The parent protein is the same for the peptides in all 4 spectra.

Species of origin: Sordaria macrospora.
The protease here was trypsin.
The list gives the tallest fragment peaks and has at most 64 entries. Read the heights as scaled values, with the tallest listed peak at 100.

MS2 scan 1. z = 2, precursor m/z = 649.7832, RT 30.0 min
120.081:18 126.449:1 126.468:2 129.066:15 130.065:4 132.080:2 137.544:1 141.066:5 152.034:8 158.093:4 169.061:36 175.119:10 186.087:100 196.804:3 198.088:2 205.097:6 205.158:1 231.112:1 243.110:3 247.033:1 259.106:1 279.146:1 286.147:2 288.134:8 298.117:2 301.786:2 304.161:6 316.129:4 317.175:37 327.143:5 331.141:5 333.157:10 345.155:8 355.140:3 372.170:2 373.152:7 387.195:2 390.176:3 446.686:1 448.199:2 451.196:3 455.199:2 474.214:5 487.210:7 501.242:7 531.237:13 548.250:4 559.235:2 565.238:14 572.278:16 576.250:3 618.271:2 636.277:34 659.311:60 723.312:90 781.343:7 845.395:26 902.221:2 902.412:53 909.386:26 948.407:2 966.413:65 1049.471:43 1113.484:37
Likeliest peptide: GQFGWSANM(ox)ER
Probability: 99%
Fragment assignments: 175.12 -> y1, 304.16 -> y2, 451.20 -> y3, 565.24 -> y4, 636.28 -> y5, 723.31 -> y6, 909.39 -> y7, 455.20 -> y7++, 966.41 -> y8, 1113.48 -> y9, 186.09 -> b2, 333.16 -> b3, 390.18 -> b4, 576.25 -> b5, 286.15 -> y2-H2O, 501.24 -> y4-CH4SO, 572.28 -> y5-CH4SO, 618.27 -> y5-H2O, 659.31 -> y6-CH4SO, 845.40 -> y7-CH4SO, 446.69 -> y7-NH3++, 902.41 -> y8-CH4SO, 948.41 -> y8-H2O, 169.06 -> b2-NH3, 316.13 -> b3-NH3, 372.17 -> b4-H2O, 373.15 -> b4-NH3, 559.24 -> b5-NH3, 158.09 -> a2, 205.10 -> internal-FG, 327.14 -> internal-WSA-H2O, 331.14 -> internal-GWS, 345.16 -> internal-WSA, 120.08 -> F immonium

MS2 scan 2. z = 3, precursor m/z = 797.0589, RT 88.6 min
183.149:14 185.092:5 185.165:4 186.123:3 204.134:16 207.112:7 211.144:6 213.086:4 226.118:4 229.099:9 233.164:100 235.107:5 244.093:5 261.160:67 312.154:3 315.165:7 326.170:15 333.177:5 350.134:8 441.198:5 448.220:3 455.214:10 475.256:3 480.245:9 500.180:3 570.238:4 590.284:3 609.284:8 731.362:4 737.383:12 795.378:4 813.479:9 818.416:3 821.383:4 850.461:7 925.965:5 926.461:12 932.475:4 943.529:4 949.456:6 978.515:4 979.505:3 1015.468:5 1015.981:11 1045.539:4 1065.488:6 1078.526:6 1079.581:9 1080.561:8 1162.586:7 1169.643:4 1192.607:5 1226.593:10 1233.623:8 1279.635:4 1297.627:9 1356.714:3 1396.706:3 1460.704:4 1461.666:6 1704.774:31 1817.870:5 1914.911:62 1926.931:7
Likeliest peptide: FLVDPIDEYAM(ox)TQLKEFEGK
Probability: 99%
Fragment assignments: 204.13 -> y2, 333.18 -> y3, 480.25 -> y4, 609.28 -> y5, 737.38 -> y6, 850.46 -> y7, 978.52 -> y8, 1079.58 -> y9, 1226.59 -> y10, 1297.63 -> y11, 1460.70 -> y12, 795.38 -> y13++, 1704.77 -> y14, 1817.87 -> y15, 1914.91 -> y16, 1015.47 -> y17++, 261.16 -> b2, 475.26 -> b4, 186.12 -> y2-H2O, 315.17 -> y3-H2O, 1279.64 -> y11-H2O, 1396.71 -> y12-CH4SO, 949.46 -> y16-NH3++, 233.16 -> a2, 183.15 -> internal-PI-CO, 185.09 -> internal-DP-CO, 207.11 -> internal-YA-CO, 211.14 -> internal-PI, 213.09 -> internal-DP, 235.11 -> internal-YA, 312.15 -> internal-VDP, 326.17 -> internal-DPI, 441.20 -> internal-DPID, 455.21 -> internal-PIDE

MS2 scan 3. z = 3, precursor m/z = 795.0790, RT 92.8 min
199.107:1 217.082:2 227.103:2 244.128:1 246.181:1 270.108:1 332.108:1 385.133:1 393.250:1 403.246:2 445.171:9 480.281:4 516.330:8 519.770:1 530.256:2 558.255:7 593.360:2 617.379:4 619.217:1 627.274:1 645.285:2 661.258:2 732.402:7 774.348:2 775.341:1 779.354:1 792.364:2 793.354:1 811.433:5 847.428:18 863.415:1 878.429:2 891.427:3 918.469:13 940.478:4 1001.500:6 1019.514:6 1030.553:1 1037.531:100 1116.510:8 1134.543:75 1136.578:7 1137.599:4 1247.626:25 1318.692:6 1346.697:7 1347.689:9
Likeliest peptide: RVFITDDATDLVPEW(diox)LSFVK
Probability: 90%
Fragment assignments: 246.18 -> y2, 393.25 -> y3, 480.28 -> y4, 593.36 -> y5, 811.43 -> y6, 940.48 -> y7, 1037.53 -> y8, 403.25 -> b3, 516.33 -> b4, 617.38 -> b5, 732.40 -> b6, 847.43 -> b7, 918.47 -> b8, 1019.51 -> b9, 1134.54 -> b10, 1247.63 -> b11, 1346.70 -> b12, 1347.69 -> y11-NH3, 1001.50 -> b9-H2O, 1318.69 -> a12, 199.11 -> internal-PE-CO, 217.08 -> internal-TD, 227.10 -> internal-PE, 332.11 -> internal-TDD, 445.17 -> internal-PEW(diox), 558.26 -> internal-PEW(diox)L, 645.29 -> internal-PEW(diox)LS

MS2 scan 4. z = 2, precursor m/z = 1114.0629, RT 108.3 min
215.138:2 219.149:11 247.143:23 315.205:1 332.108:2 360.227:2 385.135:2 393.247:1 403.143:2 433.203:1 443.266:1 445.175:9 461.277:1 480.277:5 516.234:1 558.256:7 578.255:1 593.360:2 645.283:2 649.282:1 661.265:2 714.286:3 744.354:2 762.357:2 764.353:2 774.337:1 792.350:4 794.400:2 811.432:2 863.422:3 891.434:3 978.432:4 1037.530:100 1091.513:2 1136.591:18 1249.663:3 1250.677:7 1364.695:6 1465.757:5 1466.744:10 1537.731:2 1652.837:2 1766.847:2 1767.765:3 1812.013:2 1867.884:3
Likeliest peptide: VFITDDATDLVPEW(diox)LSFVK
Probability: 90%
Fragment assignments: 393.25 -> y3, 480.28 -> y4, 593.36 -> y5, 811.43 -> y6, 1037.53 -> y8, 1136.59 -> y9, 1249.66 -> y10, 1364.70 -> y11, 1465.76 -> y12, 1766.85 -> y15, 1867.88 -> y16, 247.14 -> b2, 360.23 -> b3, 461.28 -> b4, 762.36 -> b7, 863.42 -> b8, 978.43 -> b9, 1091.51 -> b10, 794.40 -> y6-NH3, 443.27 -> b4-H2O, 744.35 -> b7-H2O, 219.15 -> a2, 215.14 -> internal-IT, 332.11 -> internal-TDD, 403.14 -> internal-TDDA, 558.26 -> internal-PEW(diox)L, 645.28 -> internal-PEW(diox)LS, 792.35 -> internal-PEW(diox)LSF

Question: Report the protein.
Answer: Histidine kinase/HSP90-like ATPase domain-containing protein (SMACR_04445, A0A8S8ZWW4).

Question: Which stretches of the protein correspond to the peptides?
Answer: RVFITDDATDLVPEWLSFVK (346-365), VFITDDATDLVPEWLSFVK (347-365), FLVDPIDEYAMTQLKEFEGK (499-518), GQFGWSANMER (580-590).

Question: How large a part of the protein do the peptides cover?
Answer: Coverage by residue: 51 of 708 (7%).